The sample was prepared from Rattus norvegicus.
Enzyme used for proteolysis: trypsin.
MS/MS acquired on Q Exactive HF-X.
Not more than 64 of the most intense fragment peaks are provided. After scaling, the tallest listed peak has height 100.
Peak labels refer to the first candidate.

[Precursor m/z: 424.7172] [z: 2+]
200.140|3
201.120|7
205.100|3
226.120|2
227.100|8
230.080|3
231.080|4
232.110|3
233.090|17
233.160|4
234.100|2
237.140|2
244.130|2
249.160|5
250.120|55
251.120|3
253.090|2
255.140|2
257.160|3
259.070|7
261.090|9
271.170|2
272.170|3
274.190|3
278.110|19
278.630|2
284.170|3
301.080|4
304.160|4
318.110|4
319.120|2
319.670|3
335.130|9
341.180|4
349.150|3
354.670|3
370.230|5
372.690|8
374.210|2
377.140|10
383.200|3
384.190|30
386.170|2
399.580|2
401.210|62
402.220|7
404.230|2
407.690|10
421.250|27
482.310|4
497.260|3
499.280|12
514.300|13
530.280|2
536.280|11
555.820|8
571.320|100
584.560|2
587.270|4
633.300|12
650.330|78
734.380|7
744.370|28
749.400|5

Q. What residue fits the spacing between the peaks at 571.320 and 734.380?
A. Observed difference: 163.060. Matching residue: tyrosine (Y). Residue mass: 163.063.

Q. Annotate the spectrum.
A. 304.160 [y(2) +ER], 401.210 [y(3) +P], 514.300 [y(4) +L], 571.320 [y(5) +G], 734.380 [y(6) +Y], 278.110 [b(2) +NY], 335.130 [b(3) +G], 383.200 [y(3)-H2O], 384.190 [y(3)-NH3], 497.260 [y(4)-NH3], 261.090 [b(2)-NH3], 318.110 [b(3)-NH3], 250.120 [a(2)], 227.100 [int. PE]

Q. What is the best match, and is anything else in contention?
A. NYGLPER
Match confidence: confident

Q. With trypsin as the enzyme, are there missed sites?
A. Zero.